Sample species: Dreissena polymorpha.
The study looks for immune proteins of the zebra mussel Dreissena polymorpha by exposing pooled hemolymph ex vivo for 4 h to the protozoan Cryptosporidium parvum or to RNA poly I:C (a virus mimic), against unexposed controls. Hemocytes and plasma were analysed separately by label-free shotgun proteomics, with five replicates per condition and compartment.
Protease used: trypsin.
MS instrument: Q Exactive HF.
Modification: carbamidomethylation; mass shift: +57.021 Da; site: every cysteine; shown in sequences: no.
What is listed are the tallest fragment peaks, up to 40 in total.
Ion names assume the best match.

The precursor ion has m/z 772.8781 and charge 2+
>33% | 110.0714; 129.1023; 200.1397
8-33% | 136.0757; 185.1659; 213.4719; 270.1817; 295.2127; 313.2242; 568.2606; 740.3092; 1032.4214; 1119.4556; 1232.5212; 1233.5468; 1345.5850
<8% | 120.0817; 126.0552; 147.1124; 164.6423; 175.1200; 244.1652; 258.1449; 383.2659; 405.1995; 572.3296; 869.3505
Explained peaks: 129.1023 -> y1-H2O; 136.0757 -> Imm-Y; 147.1124 -> y1; 200.1397 -> b2; 258.1449 -> y2-H2O; 295.2127 -> b3-H2O; 313.2242 -> b3; 405.1995 -> y3; 568.2606 -> y4; 740.3092 -> y6; 869.3505 -> y7; 1032.4214 -> y8; 1119.4556 -> y9; 1232.5212 -> y10
Putative peptide: AKLLSYEGDYEEK
ID confidence: almost certain
Elemental formula: C69H105N15O25; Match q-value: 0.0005; From protein: Alpha-2-macroglobulin bait region domain-containing protein (DPMN_036569, A0A9D4MBR8); Position in protein: 204-216; Species: Dreissena polymorpha; Observed mass: 1543.742 Da